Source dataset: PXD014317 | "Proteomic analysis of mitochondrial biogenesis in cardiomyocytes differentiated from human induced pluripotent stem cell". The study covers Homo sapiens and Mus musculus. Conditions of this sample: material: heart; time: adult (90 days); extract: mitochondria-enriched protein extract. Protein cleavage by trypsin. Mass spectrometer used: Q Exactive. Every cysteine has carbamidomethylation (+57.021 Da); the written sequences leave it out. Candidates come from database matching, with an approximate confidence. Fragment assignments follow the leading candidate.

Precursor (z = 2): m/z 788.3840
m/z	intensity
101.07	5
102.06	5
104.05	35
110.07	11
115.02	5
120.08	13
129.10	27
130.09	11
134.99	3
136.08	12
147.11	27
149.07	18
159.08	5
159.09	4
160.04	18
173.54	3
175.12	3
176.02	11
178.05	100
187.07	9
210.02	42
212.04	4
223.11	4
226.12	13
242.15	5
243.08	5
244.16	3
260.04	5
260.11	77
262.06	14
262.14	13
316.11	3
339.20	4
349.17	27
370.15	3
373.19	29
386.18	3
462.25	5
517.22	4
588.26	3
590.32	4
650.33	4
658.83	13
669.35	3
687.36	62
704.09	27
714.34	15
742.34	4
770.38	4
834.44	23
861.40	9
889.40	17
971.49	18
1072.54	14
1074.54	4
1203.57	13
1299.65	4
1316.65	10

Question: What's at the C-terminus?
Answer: K = lysine.

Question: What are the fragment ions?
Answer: 101.07 [Imm-Q], 104.05 [Imm-M], 110.07 [Imm-H], 120.08 [Imm-F], 129.10 [y1-H2O+], 130.09 [y1-NH3+], 147.11 [y1+], 226.12 [int PGA], 242.15 [int QI], 243.08 [b2-NH3+], 260.11 [b2+], 262.14 [y2+], 339.20 [int PGAI], 349.17 [y3+], 370.15 [int MTH], 373.19 [b3+], 462.25 [y4+], 517.22 [int MTHF], 588.26 [b5-NH3+], 590.32 [y6+], 650.33 [y12-NH3++], 658.83 [y12++], 669.35 [y7-H2O+], 687.36 [y7+], 714.34 [y13-NH3++], 742.34 [b6+], 834.44 [y8+], 861.40 [a7+], 889.40 [b7+], 971.49 [y9+], 1072.54 [y10+], 1203.57 [y11+], 1299.65 [y12-NH3+], 1316.65 [y12+]

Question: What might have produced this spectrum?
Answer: MQIMTHFPGAISDK
Reliability: confident

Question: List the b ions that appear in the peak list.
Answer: b2, b3, b6 and b7.

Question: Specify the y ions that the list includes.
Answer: y1, y2, y3, y4, y6, y7, y8, y9, y10, y11 and y12.

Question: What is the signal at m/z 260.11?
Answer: m/z 260.11 is due to b2+, that is, the first 2 residues (MQ), charge 1+.

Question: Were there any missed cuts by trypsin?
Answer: Zero.